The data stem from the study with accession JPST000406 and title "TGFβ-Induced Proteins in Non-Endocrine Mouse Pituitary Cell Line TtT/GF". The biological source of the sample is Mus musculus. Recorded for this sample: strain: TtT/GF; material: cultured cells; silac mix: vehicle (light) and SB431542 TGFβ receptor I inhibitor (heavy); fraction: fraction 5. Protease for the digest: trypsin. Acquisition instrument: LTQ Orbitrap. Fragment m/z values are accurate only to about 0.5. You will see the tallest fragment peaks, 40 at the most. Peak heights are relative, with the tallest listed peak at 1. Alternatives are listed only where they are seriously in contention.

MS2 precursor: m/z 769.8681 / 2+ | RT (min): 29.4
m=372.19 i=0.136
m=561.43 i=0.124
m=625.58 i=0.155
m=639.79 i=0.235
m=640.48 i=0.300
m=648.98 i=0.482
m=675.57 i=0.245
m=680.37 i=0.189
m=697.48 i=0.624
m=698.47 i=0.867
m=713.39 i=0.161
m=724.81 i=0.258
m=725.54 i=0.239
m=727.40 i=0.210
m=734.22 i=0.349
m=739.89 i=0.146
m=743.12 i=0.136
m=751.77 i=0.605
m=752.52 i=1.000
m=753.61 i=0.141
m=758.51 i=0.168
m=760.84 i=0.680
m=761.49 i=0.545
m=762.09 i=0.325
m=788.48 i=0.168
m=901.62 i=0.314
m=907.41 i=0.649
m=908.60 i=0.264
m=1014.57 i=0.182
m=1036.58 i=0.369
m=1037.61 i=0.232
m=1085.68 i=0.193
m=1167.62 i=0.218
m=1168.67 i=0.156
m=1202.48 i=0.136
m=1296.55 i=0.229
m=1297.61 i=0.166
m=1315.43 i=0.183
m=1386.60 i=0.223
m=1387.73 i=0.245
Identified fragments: precursor-H2O++ 760.84; y8 907.41; y11++ 648.98; y9 1036.58; y8 iso1 908.60; y6 675.57; y9 iso1 1037.61; y11 1296.55; b12 1386.60; y10 1167.62; b11 1315.43; y7-H2O 758.51; y12++ 713.39; y10 iso1 1168.67; b10 1202.48; b3 372.19; y5 561.43
Ranked matches:
1. IEEMEMTNSHLAK(+6.02) 0.99
Modified residues: a heavy SILAC label on K13
Molecular formula: C57[13C]6H105N17O23S2
Protein's organism: Mus musculus
Observed mass: 1537.722 Da